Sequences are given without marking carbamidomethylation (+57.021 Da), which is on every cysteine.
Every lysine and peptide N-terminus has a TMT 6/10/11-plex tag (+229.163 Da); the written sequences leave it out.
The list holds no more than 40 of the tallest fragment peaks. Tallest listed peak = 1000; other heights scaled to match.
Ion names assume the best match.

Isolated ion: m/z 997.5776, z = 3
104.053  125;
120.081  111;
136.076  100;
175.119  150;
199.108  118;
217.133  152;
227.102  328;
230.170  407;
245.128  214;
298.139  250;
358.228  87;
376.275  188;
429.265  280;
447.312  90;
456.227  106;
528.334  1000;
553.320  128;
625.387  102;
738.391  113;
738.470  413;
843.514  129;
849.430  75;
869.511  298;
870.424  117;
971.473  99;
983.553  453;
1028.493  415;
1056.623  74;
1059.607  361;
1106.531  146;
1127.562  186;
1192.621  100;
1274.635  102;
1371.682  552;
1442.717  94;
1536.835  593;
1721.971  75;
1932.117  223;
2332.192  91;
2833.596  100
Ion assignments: 120.081: immonium F | 230.170: whole tag | 376.275: y1 | 1056.623: b12-H2O^2+ | 1059.607: b5 | 1721.971: y10 | 1932.117: y12
Potential peptides: {"DLKEDPIFKQEVENLEK": 0.60, "other": 0.40}

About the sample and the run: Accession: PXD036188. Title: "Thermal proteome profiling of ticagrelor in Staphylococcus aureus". The sample under study is from Staphylococcus aureus. For digestion, trypsin was used. Measured on Q Exactive.